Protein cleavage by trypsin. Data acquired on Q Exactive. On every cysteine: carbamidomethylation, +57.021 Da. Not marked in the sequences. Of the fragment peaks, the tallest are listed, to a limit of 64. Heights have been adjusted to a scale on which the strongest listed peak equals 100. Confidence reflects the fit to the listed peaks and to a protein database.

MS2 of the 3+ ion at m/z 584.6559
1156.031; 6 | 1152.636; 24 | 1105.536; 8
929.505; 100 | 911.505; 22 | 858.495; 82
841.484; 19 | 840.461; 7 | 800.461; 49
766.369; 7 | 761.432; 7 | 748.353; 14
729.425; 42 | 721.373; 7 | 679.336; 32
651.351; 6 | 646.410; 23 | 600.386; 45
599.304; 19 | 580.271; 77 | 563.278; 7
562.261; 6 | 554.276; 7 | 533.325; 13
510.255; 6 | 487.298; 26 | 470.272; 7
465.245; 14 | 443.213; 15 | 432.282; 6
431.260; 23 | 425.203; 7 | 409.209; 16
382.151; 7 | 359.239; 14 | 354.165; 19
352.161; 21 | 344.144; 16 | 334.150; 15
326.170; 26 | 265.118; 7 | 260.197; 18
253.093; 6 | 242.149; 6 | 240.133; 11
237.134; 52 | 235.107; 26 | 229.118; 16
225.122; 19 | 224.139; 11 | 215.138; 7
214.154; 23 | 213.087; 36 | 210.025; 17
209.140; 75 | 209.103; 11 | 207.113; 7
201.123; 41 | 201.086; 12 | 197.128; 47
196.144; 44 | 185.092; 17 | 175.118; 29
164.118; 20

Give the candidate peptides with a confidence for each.
1) HVDLDVSKPDLTTALK, probability 99%

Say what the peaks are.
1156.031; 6 [unassigned] | 1152.636; 24 [unassigned] | 1105.536; 8 [unassigned]
929.505; 100 [unassigned] | 911.505; 22 [unassigned] | 858.495; 82 [y8]
841.484; 19 [unassigned] | 840.461; 7 [unassigned] | 800.461; 49 [unassigned]
766.369; 7 [b7] | 761.432; 7 [y7] | 748.353; 14 [b7-H2O]
729.425; 42 [unassigned] | 721.373; 7 [unassigned] | 679.336; 32 [b6]
651.351; 6 [unassigned] | 646.410; 23 [y6] | 600.386; 45 [unassigned]
599.304; 19 [int(PDLTTA)] | 580.271; 77 [b5] | 563.278; 7 [unassigned]
562.261; 6 [b5-H2O] | 554.276; 7 [unassigned] | 533.325; 13 [y5]
510.255; 6 [unassigned] | 487.298; 26 [unassigned] | 470.272; 7 [unassigned]
465.245; 14 [b4] | 443.213; 15 [int(VDLD)] | 432.282; 6 [y4]
431.260; 23 [unassigned] | 425.203; 7 [unassigned] | 409.209; 16 [unassigned]
382.151; 7 [unassigned] | 359.239; 14 [unassigned] | 354.165; 19 [unassigned]
352.161; 21 [b3] | 344.144; 16 [int(DLD)] | 334.150; 15 [b3-H2O]
326.170; 26 [int(PDL)] | 265.118; 7 [unassigned] | 260.197; 18 [y2]
253.093; 6 [unassigned] | 242.149; 6 [unassigned] | 240.133; 11 [unassigned]
237.134; 52 [b2] | 235.107; 26 [unassigned] | 229.118; 16 [unassigned]
225.122; 19 [unassigned] | 224.139; 11 [unassigned] | 215.138; 7 [unassigned]
214.154; 23 [unassigned] | 213.087; 36 [unassigned] | 210.025; 17 [unassigned]
209.140; 75 [a2] | 209.103; 11 [unassigned] | 207.113; 7 [unassigned]
201.123; 41 [unassigned] | 201.086; 12 [unassigned] | 197.128; 47 [unassigned]
196.144; 44 [unassigned] | 185.092; 17 [unassigned] | 175.118; 29 [unassigned]
164.118; 20 [unassigned]

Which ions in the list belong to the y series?
y2, y4, y5, y6, y7 and y8.

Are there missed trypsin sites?
Count: 0.

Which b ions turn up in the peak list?
b2, b3, b4, b5, b6 and b7.